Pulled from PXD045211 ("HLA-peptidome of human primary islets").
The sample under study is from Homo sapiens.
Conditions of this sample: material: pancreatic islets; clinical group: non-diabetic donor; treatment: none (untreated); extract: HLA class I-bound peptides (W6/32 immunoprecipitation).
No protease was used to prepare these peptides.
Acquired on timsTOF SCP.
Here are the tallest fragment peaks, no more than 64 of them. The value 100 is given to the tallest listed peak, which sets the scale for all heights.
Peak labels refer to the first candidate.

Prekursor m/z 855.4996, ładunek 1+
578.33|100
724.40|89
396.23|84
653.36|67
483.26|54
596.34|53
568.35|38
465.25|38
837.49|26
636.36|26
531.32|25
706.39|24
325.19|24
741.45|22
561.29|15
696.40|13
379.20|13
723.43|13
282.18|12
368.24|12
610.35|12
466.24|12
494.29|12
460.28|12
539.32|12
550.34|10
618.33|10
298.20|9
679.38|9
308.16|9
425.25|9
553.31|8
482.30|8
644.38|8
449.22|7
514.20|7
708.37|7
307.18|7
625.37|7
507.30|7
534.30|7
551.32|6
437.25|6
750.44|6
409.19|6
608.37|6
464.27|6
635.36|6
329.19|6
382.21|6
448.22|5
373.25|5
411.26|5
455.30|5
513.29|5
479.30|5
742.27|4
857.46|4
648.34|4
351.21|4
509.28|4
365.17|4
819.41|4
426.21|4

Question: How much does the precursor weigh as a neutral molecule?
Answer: A neutral mass of 854.492 Da follows from (m/z − 1.00728) × 1.

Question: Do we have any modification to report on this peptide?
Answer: No, nothing to report.

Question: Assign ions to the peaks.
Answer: 373.25 y4 | 460.28 y5 +S | 531.32 y6 +A | 741.45 y8 +PI | 325.19 b3 +NPI | 396.23 b4 +A | 483.26 b5 +S | 596.34 b6 +L | 653.36 b7 +G | 724.40 b8 +A | 379.20 b4-NH3 | 465.25 b5-H2O | 578.33 b6-H2O | 635.36 b7-H2O | 706.39 b8-H2O | 368.24 a4 | 568.35 a6 | 625.37 a7 | 696.40 a8 | 837.49 prec-H2O | 282.18 internal PIA | 329.19 internal ASLG | 482.30 internal PIASL | 539.32 internal PIASLG | 466.24 b5-H2O M+1

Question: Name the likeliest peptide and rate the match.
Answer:
1) NPIASLGAL | very strong, 99%

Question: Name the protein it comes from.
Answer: CUGBP Elav-like family member 1 (CELF1, Q92879), residues 310 to 318.

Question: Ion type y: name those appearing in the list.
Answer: y4, y5, y6 and y8.

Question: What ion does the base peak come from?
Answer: The peak at m/z 578.33 comes from b6-H2O, that is, the first 6 residues (NPIASL), charge 1+ after loss of water.

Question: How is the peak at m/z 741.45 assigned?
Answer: That peak, m/z 741.45, is y8: the last 8 residues (PIASLGAL), charge 1+.